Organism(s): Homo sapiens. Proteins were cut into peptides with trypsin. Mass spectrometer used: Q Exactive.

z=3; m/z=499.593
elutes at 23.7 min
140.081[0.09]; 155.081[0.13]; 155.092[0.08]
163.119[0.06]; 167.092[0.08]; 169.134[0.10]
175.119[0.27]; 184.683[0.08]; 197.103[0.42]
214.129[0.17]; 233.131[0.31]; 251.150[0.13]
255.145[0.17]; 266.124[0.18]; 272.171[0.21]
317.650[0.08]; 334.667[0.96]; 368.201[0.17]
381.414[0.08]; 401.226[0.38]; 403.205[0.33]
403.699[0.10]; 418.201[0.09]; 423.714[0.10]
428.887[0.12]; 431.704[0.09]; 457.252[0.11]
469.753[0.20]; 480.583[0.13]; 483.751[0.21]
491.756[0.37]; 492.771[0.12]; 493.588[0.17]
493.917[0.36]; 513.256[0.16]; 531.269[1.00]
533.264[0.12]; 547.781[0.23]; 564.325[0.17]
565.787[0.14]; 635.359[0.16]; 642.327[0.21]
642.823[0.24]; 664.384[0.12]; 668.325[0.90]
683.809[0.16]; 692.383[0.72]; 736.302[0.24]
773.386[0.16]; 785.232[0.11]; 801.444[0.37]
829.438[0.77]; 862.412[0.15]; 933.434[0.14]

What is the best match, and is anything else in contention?
GRPGPVAGHHQMPR (0.99)

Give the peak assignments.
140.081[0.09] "?"; 155.081[0.13] "internal-PG"; 155.092[0.08] "?"
163.119[0.06] "?"; 167.092[0.08] "?"; 169.134[0.10] "?"
175.119[0.27] "y1"; 184.683[0.08] "?"; 197.103[0.42] "b2-NH3"
214.129[0.17] "b2"; 233.131[0.31] "b5++"; 251.150[0.13] "?"
255.145[0.17] "y2-NH3"; 266.124[0.18] "internal-HQ"; 272.171[0.21] "y2"
317.650[0.08] "?"; 334.667[0.96] "y5++"; 368.201[0.17] "b4"
381.414[0.08] "?"; 401.226[0.38] "?"; 403.205[0.33] "y3"
403.699[0.10] "?"; 418.201[0.09] "?"; 423.714[0.10] "?"
428.887[0.12] "?"; 431.704[0.09] "y7++"; 457.252[0.11] "?"
469.753[0.20] "?"; 480.583[0.13] "y13+++"; 483.751[0.21] "b10++"
491.756[0.37] "?"; 492.771[0.12] "?"; 493.588[0.17] "precursor-H2O+++"
493.917[0.36] "precursor-NH3+++"; 513.256[0.16] "y4-H2O"; 531.269[1.00] "y4"
533.264[0.12] "?"; 547.781[0.23] "b11++"; 564.325[0.17] "b6"
565.787[0.14] "?"; 635.359[0.16] "b7"; 642.327[0.21] "y12++"
642.823[0.24] "y12++ 13C"; 664.384[0.12] "a8"; 668.325[0.90] "y5"
683.809[0.16] "?"; 692.383[0.72] "b8"; 736.302[0.24] "?"
773.386[0.16] "?"; 785.232[0.11] "?"; 801.444[0.37] "a9"
829.438[0.77] "b9"; 862.412[0.15] "y7"; 933.434[0.14] "y8"